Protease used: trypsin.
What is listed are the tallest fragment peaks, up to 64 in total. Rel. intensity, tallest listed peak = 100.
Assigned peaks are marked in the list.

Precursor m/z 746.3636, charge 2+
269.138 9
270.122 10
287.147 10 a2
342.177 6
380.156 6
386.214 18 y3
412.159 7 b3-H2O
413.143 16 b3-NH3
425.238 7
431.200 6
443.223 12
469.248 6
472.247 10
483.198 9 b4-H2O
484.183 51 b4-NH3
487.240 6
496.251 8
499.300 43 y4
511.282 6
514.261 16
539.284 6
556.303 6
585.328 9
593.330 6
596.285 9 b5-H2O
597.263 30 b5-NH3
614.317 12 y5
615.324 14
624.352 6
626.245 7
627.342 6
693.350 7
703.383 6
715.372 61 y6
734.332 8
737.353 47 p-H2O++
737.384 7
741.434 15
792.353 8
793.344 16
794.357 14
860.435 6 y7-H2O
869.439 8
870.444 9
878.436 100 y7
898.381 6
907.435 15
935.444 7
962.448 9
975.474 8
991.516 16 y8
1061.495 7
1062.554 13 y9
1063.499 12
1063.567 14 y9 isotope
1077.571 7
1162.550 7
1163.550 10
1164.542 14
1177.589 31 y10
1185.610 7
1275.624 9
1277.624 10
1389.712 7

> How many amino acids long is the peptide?
Its length is 12 residues.

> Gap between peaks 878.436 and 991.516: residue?
Taking the difference yields 113.080, in agreement with leucine or isoleucine (L/I), residue mass 113.084.

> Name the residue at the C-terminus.
Arginine, symbol R.

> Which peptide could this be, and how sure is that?
QWDALYTDLPNR
ID confidence: very strong, 99%

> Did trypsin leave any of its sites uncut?
Zero missed sites.

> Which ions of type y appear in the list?
y3, y4, y5, y6, y7, y8, y9 and y10.

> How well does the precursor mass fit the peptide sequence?
That is an error of -1.8 ppm, since the calculated m/z is 746.3650.